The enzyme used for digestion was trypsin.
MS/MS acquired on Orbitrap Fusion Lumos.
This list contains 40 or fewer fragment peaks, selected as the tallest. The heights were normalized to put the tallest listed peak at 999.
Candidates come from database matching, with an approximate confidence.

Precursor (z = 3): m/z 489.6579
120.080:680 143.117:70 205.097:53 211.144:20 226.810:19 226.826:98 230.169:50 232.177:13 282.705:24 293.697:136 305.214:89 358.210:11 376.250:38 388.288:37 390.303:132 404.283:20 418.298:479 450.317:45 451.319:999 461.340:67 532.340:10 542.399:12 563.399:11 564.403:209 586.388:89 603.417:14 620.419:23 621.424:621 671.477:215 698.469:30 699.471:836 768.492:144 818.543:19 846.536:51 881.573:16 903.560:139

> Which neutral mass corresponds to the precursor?
Neutral mass: 1465.952 Da; formula: (m/z − 1.00728) × 3.

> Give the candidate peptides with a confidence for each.
[+304.2071]-LAPLFGLK[+304.2071] (0.99)

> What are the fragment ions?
{"451.319": "y1", "699.471": "b4", "120.080": "Imm-F", "621.424": "y3", "418.298": "b1", "671.477": "a4", "564.403": "y2", "768.492": "y4", "903.560": "b6", "390.303": "a1", "305.214": "tag ion", "586.388": "b3", "461.340": "a2", "205.097": "int FG", "846.536": "b5", "282.705": "y2++", "211.144": "int PL", "818.543": "a5", "881.573": "y5", "603.417": "y3-H2O", "358.210": "int PLF"}

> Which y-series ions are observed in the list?
y1, y2, y3, y4 and y5.